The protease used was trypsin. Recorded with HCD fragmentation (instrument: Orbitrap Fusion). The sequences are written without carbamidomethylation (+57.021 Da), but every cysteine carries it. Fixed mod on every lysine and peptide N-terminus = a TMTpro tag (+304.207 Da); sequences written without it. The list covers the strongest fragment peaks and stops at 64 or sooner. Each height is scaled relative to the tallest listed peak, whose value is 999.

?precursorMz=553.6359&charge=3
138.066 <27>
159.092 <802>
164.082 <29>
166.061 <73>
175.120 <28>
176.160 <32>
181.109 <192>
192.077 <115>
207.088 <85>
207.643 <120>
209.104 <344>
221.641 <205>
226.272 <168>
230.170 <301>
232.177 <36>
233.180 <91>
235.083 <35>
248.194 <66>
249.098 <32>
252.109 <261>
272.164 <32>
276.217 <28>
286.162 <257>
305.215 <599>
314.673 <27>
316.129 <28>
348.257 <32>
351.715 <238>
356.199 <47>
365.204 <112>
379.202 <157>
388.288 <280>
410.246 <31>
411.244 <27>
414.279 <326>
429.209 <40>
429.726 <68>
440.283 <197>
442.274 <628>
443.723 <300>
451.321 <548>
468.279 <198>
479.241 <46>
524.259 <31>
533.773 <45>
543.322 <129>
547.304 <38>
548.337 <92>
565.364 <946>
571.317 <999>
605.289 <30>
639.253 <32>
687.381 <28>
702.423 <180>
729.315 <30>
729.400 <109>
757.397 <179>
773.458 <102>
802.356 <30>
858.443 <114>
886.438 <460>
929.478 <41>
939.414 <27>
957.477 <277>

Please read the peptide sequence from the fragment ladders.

Precursor m/z 553.6359, charge 3+, neutral mass 1657.886 Da.

y-ion ladder, read starting at the C-terminus, from H2O plus a proton (19.018):
y1 451.321: +432.303 = K(+304.21)
y2 565.364: +114.043 = N
y3 702.423: +137.059 = H
y4 773.458: +71.035 = A
Subtract the last y ion from the whole peptide (MH+): 885.44 = a gap (residues unknown)

Reading the b ions from the N-terminus, with a proton (1.007) as the start:
b1 442.274: +441.267 = H with the terminal +304.21
b2 571.317: +129.043 = E
b3 757.397: +186.080 = W
b4 886.438: +129.041 = E
b5 957.477: +71.039 = A
From the final b ion to the full peptide (MH+, water subtracted): 683.41 = a gap (residues unknown)

The matching sequence is HEWEAHNK, which has a calculated mass of 1657.882 Da.

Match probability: 0.99
Interpreted peaks: imm. W = 159.092 | internal AH-CO = 181.109 | internal AH = 209.104 | b1(2+) = 221.641 | internal HN = 252.109 | b2(2+) = 286.162 | cleaved tag = 305.215 | internal EW = 316.129 | y3(2+) = 351.715 | b3(2+) = 379.202 | a1 = 414.279 | b1 = 442.274 | b4(2+) = 443.723 | y1 = 451.321 | b5(2+) = 479.241 | a2 = 543.322 | y2-NH3 = 548.337 | y2 = 565.364 | b2 = 571.317 | y3 = 702.423 | a3 = 729.400 | b3 = 757.397 | y4 = 773.458 | a4 = 858.443 | b4 = 886.438 | a5 = 929.478 | b5 = 957.477